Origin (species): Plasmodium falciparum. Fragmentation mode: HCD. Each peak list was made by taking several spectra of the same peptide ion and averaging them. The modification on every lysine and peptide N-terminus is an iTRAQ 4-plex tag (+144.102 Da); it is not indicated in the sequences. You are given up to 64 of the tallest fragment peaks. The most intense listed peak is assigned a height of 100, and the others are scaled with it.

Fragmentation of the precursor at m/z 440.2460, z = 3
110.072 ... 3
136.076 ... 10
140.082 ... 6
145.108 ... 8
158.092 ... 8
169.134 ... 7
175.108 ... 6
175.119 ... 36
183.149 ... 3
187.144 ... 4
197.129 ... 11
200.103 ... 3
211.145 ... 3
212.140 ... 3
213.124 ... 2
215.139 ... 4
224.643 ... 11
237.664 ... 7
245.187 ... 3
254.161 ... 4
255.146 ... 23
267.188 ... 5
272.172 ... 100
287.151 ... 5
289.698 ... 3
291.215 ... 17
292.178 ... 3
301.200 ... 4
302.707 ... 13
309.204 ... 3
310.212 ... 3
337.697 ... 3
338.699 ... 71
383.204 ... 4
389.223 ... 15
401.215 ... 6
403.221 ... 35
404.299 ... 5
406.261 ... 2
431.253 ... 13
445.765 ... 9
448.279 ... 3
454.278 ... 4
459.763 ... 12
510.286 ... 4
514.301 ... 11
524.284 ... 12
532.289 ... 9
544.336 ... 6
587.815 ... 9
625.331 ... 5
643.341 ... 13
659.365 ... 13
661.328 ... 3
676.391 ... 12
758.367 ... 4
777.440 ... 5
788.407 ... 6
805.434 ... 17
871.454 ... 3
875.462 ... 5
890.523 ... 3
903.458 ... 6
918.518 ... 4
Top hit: FRIDELEPR (confidence 99%)
Modified residues: only the fixed ones; Chemical formula: C56[13C]3H95N16[15N]O17; Monoisotopic mass: 1317.7163 Da; Explained intensity: 69%; Stretches of unproven order: none
Peak annotations:
145.108	intact tag
158.092	y1-NH3
175.119	y1
224.643	b2^2+
254.161	y2-H2O
255.146	y2-NH3
272.172	y2
292.178	b1
338.699	b4^2+
383.204	y3-H2O
401.215	y3
403.221	b5^2+
431.253	b2-NH3
448.279	b2
459.763	b6^2+
514.301	y4
524.284	b7^2+
544.336	b3-NH3
625.331	y5-H2O
643.341	y5
659.365	b4-NH3
676.391	b4
758.367	y6
777.440	a5
788.407	b5-NH3
805.434	b5
871.454	y7
890.523	a6
918.518	b6